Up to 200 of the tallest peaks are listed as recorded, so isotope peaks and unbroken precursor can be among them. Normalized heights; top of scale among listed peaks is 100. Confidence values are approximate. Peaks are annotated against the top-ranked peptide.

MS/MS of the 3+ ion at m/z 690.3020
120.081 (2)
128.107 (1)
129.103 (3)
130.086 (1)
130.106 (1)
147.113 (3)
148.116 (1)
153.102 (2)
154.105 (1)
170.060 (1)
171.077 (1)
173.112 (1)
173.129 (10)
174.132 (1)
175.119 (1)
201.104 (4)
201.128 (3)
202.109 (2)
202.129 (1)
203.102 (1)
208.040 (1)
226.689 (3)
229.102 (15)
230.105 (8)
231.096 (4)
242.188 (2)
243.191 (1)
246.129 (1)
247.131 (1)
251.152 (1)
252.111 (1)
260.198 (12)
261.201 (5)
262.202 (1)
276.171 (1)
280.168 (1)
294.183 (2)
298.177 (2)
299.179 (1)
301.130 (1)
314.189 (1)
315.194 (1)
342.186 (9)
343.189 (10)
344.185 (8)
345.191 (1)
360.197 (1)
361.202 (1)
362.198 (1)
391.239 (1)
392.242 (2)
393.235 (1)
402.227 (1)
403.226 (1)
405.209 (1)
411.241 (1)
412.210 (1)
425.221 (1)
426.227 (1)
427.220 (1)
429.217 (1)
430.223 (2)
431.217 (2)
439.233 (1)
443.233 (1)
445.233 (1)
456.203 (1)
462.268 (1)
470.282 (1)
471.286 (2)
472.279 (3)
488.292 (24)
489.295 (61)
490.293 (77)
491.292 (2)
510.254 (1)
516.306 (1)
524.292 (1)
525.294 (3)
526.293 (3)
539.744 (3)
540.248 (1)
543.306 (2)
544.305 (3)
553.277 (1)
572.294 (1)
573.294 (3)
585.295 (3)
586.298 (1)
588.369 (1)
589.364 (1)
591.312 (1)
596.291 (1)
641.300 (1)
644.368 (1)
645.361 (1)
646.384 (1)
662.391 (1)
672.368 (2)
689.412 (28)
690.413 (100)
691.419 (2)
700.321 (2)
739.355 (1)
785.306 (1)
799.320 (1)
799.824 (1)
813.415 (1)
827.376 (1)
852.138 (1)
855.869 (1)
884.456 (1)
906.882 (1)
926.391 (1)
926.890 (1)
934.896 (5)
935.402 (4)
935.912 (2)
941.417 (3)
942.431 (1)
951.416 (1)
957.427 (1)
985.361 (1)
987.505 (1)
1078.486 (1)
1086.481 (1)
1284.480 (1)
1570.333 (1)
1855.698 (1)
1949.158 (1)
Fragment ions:
173.129 a2
934.896 y15 2+
935.402 y15 2+ isotope
585.295 y4
472.279 b5
935.912 y15 2+ 2nd isotope
430.223 y3-H2O
700.321 y5
855.869 y13 2+
174.132 a2 isotope
586.298 y4 isotope
926.890 y15-NH3 2+ isotope
799.320 y12 2+
926.391 y15-NH3 2+
175.119 y1
799.824 y12 2+ isotope
Peptide candidates:
* SLGTIQQC(+57.02)C(+57.02)DAIDHLC(+57.02)R with a sodium ion in place of a proton (+21.982 Da); the site is not settled [tentative, 40%]
Neutral mass: 2067.884 Da

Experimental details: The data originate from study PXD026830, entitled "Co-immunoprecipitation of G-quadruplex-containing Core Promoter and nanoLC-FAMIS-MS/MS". The biological source of the sample is Homo sapiens. Recorded for this sample: strain: HEK293T; material: nuclear extract; extract: pull-down with biotinylated G4-containing core promoter DNA; treatment: vehicle (DMSO). Enzyme: trypsin. Instrument: Orbitrap Exploris 480, HCD.